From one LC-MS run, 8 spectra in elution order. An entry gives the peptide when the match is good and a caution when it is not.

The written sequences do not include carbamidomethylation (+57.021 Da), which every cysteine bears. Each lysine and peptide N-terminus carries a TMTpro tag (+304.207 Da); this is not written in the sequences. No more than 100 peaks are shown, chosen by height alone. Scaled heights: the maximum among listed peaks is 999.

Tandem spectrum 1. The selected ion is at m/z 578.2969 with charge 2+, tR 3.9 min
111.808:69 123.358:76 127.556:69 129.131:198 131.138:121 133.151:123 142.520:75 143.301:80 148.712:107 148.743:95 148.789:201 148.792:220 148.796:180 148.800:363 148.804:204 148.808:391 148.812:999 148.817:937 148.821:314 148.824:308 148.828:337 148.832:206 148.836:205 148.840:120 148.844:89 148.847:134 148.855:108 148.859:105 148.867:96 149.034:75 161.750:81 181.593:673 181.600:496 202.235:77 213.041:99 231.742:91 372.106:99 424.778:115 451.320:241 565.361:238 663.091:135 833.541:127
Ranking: no reliable match

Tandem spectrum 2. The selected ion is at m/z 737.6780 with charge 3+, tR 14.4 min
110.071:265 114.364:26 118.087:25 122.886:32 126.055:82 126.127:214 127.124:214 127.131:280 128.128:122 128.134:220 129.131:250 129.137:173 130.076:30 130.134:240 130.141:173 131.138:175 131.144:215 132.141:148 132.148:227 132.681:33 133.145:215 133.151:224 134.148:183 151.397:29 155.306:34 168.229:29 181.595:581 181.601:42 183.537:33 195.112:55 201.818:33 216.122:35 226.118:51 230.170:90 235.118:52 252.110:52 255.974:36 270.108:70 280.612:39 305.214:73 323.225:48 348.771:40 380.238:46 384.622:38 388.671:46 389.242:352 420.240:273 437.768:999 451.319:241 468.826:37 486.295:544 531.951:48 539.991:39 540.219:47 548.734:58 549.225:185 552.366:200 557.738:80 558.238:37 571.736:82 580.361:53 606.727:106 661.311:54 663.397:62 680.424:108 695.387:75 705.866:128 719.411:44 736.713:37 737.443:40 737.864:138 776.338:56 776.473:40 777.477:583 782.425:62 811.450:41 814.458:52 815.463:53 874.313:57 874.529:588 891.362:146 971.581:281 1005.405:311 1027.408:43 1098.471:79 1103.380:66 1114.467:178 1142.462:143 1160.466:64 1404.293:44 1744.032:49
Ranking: none found

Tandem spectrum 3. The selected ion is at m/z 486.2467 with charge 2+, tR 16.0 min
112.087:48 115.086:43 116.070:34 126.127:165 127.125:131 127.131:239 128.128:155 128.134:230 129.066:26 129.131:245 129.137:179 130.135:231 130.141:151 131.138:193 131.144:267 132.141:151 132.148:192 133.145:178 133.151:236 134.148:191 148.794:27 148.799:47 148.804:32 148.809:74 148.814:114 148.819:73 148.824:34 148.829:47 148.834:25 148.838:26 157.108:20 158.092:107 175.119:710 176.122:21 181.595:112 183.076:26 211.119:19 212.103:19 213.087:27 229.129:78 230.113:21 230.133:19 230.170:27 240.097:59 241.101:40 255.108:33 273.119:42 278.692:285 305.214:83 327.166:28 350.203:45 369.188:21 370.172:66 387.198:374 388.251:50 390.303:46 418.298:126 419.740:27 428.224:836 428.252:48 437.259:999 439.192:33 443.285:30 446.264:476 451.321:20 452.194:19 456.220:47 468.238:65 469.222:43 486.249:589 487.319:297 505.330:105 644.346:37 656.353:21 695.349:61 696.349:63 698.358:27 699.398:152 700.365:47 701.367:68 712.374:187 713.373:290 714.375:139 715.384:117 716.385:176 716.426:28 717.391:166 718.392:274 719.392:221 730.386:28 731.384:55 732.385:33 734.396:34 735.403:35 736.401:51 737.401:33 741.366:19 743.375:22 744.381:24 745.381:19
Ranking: unknown

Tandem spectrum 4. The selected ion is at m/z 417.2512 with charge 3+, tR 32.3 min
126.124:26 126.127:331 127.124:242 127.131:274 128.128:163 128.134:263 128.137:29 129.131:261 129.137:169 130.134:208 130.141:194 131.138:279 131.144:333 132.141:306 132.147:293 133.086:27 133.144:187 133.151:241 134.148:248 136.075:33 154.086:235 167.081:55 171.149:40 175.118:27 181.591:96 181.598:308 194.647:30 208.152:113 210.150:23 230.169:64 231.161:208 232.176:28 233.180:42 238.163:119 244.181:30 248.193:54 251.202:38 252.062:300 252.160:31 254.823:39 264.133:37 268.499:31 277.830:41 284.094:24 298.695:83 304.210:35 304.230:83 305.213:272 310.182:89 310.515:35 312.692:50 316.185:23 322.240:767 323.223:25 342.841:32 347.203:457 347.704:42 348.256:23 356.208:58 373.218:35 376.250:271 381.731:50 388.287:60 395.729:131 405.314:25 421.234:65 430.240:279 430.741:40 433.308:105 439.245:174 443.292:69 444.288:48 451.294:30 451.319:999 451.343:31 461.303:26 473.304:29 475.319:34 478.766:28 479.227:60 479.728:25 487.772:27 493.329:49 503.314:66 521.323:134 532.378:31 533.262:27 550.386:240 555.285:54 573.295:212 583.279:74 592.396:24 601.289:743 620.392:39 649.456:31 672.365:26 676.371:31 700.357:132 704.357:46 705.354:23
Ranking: no confident match

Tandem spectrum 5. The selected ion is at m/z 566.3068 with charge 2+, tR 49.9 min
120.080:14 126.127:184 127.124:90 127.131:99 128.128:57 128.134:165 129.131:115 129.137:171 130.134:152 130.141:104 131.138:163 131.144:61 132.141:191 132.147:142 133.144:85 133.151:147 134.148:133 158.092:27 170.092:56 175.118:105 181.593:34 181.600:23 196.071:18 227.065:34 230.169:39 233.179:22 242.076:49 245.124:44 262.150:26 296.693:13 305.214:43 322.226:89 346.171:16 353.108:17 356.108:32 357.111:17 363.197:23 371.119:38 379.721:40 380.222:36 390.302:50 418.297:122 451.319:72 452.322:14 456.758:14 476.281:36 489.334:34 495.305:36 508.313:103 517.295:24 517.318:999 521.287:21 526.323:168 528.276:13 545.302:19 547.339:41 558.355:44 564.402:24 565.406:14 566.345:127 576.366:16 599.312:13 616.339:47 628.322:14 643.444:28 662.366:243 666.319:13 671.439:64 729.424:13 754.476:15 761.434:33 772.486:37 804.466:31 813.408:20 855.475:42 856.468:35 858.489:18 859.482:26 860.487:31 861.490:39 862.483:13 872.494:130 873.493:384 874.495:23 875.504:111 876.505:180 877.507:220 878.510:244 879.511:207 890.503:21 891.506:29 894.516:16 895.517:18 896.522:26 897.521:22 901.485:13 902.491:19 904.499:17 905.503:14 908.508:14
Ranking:
- LAS(+79.97)LTSR - good
Molecular formula: C39[13C]7H84N11[15N]2O17P
Labelled peaks: {"126.127": "reporter ion", "127.124": "reporter ion", "127.131": "reporter ion", "128.128": "reporter ion", "128.134": "reporter ion", "129.131": "reporter ion", "129.137": "reporter ion", "130.134": "reporter ion", "130.141": "reporter ion", "131.138": "reporter ion", "131.144": "reporter ion", "132.141": "reporter ion", "132.147": "reporter ion", "133.144": "reporter ion", "133.151": "reporter ion", "134.148": "reporter ion", "158.092": "y1-NH3", "175.118": "y1", "245.124": "y2-NH3", "262.150": "y2", "305.214": "cleaved tag", "346.171": "y3-NH3", "363.197": "y3", "390.302": "a1", "418.297": "b1", "476.281": "y4", "489.334": "b2", "517.318": "precursor-H3PO4^2", "545.302": "y5-H3PO4", "558.355": "b3-H3PO4", "616.339": "y6-H3PO4", "671.439": "b4-H3PO4", "772.486": "b5-H3PO4"}

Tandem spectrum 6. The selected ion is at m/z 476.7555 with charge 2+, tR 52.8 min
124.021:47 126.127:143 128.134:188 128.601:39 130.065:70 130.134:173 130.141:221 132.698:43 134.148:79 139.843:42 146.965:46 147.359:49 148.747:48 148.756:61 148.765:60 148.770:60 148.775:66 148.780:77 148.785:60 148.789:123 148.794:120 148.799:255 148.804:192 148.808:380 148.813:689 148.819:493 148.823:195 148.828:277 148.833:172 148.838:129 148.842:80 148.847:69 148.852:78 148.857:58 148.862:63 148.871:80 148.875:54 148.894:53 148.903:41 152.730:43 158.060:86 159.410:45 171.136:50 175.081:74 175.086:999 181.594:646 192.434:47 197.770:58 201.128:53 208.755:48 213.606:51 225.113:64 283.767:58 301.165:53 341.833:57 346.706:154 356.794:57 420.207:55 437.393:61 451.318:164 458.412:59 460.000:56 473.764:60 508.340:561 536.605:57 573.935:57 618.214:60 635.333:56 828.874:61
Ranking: no confident match

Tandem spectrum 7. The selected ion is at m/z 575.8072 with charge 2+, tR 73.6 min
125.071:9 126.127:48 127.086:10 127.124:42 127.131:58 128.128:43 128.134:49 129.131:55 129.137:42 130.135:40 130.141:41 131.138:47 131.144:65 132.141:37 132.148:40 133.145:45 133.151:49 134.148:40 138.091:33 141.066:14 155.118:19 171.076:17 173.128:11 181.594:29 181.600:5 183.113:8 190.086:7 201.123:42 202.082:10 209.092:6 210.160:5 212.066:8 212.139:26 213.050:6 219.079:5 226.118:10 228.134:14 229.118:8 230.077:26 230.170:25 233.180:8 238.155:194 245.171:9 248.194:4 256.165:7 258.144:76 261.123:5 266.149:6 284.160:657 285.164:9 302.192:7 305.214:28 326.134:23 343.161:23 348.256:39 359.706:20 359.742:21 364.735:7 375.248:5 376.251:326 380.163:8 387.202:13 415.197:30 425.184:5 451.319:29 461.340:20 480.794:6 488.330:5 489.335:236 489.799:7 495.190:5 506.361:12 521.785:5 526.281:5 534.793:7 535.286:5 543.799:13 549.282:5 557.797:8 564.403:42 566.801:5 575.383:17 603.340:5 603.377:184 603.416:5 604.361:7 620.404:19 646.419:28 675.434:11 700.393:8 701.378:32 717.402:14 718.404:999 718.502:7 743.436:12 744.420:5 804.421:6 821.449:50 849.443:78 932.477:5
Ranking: no reliable match

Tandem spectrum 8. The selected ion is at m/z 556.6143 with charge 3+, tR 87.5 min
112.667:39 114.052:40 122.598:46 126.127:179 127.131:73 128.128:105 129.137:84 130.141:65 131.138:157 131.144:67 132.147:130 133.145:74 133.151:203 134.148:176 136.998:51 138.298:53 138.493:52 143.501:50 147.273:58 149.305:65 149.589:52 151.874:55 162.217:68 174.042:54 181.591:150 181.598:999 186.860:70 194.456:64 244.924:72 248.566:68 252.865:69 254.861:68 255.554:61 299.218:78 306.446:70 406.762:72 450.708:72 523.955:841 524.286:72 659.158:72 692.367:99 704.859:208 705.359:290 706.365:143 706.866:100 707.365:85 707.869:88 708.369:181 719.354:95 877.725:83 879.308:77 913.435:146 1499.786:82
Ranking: none found

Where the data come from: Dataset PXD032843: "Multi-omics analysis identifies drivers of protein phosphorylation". Taxonomy: Mus musculus. Proteins were proteolysed with trypsin. These are HCD spectra.